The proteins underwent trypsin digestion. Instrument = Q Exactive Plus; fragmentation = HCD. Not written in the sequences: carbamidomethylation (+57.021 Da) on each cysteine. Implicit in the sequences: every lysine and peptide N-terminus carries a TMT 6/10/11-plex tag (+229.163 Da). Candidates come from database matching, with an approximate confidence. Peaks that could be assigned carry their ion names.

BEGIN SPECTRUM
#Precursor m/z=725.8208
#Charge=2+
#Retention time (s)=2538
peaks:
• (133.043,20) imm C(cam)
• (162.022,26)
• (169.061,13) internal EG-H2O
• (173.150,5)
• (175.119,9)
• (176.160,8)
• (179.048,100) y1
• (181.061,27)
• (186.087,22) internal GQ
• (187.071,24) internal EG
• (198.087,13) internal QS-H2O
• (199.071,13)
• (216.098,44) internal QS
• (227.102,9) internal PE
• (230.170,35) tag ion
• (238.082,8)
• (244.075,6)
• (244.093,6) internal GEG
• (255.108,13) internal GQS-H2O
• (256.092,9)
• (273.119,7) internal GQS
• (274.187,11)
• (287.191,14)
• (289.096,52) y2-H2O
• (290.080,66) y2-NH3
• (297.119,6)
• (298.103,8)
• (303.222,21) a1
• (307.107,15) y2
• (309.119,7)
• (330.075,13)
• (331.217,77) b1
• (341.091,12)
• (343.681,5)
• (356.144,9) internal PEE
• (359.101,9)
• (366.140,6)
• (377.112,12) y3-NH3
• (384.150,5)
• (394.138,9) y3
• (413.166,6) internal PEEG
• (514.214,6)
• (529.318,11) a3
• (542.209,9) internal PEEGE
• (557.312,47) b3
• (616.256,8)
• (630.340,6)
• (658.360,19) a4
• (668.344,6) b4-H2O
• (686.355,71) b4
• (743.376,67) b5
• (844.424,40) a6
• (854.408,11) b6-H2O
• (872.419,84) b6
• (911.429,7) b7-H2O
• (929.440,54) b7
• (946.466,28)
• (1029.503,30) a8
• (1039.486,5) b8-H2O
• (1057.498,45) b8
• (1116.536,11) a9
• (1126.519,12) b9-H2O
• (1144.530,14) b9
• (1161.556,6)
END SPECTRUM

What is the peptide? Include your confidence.
1) TPEEGEGQSQC | 0.99